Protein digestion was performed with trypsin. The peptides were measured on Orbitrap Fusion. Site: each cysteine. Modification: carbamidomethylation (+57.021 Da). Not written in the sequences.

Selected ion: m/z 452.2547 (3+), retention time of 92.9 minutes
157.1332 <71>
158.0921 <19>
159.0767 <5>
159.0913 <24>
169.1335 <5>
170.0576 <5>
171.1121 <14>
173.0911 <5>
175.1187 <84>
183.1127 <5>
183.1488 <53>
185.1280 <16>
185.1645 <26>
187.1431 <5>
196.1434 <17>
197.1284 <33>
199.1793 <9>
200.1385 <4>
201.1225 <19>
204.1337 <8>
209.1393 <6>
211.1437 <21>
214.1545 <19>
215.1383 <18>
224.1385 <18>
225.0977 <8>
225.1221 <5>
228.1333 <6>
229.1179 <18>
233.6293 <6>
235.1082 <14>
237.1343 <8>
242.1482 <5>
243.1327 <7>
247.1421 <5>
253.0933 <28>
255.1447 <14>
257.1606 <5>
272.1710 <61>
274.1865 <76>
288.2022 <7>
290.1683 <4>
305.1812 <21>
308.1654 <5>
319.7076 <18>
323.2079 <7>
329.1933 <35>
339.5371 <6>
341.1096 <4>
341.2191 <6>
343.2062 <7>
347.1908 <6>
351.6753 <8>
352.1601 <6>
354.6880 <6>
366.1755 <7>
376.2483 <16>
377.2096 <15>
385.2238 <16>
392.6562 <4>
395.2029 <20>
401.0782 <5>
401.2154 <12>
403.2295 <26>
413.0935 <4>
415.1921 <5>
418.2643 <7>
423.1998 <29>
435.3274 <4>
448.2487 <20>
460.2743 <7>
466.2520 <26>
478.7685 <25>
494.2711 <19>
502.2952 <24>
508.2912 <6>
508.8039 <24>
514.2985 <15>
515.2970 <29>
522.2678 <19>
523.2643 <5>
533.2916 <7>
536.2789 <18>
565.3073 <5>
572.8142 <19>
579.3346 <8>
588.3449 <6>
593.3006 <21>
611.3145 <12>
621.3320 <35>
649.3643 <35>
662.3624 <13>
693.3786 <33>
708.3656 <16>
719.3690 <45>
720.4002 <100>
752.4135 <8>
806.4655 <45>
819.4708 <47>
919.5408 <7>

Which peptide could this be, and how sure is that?
  LGLDHVAFVEVR 0.99

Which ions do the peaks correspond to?
m/z 720.4002: y6
m/z 175.1187: y1
m/z 274.1865: y2
m/z 819.4708: y7
m/z 649.3643: y5
m/z 621.3320: y11 2+
m/z 423.1998: GLDH internal
m/z 403.2295: y3
m/z 478.7685: y8 2+
m/z 502.2952: y4
m/z 158.0921: y1-NH3
m/z 536.2789: b5
m/z 385.2238: y3-H2O
m/z 171.1121: b2
m/z 366.1755: LDH internal
m/z 352.1601: DHV internal
m/z 257.1606: y2-NH3

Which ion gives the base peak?
Peak m/z 720.4002 -> y6: the last 6 residues (AFVEVR), charge 1+.